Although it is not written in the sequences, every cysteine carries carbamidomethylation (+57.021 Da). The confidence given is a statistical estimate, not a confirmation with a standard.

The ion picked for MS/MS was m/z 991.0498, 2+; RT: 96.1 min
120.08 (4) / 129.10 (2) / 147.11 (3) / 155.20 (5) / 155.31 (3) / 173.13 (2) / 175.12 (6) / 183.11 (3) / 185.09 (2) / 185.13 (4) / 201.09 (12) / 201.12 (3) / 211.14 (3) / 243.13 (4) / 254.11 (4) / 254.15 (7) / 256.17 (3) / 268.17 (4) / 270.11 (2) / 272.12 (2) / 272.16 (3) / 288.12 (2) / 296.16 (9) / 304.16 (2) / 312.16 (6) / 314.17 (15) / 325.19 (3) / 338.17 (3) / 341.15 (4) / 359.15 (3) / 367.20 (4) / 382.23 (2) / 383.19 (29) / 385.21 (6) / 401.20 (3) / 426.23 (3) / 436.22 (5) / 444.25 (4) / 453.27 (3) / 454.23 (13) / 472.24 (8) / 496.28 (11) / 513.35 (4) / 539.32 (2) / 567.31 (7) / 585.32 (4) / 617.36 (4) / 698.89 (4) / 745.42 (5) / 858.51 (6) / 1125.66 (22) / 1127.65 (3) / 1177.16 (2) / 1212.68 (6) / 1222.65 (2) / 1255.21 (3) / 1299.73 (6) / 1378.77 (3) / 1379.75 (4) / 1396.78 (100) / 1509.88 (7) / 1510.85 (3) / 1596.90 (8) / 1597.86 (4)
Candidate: EALASLPSSPGLLQSLLER
Reliability: 0.99
Close rivals: nothing close
Elemental formula: C87H149N23O29
Intensity explained: 72%
Bond coverage: 13 of 18
Protein: Lysine-specific demethylase 5C (KDM5C, P41229)
Explained peaks:
mz,ion
173.13,internal SL-CO
175.12,y1
183.11,internal SL-H2O
185.09,internal PS
185.13,internal AL
201.09,b2
201.12,internal SL
211.14,internal LP
243.13,internal LE
254.11,internal PSS-H2O
254.15,internal LAS-H2O
256.17,internal ALA
268.17,internal PGL
272.12,internal PSS
272.16,internal LAS
296.16,b3-H2O
304.16,y2
314.17,b3
367.20,b4-H2O
385.21,b4
444.25,a5
454.23,b5-H2O
472.24,b5
567.31,b6-H2O
585.32,b6
617.36,y5
698.89,y13++
745.42,y6
858.51,y7
1125.66,y10
1212.68,y11
1299.73,y12
1378.77,y13-H2O
1379.75,y13-NH3
1396.78,y13
1509.88,y14
1596.90,y15

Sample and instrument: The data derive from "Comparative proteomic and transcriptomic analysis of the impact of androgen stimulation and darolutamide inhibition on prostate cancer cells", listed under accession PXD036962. Sample organism: Homo sapiens. The protein sample was treated with trypsin for digestion. The peptide ions were fragmented by HCD; the mass spectrometer was Q Exactive Plus.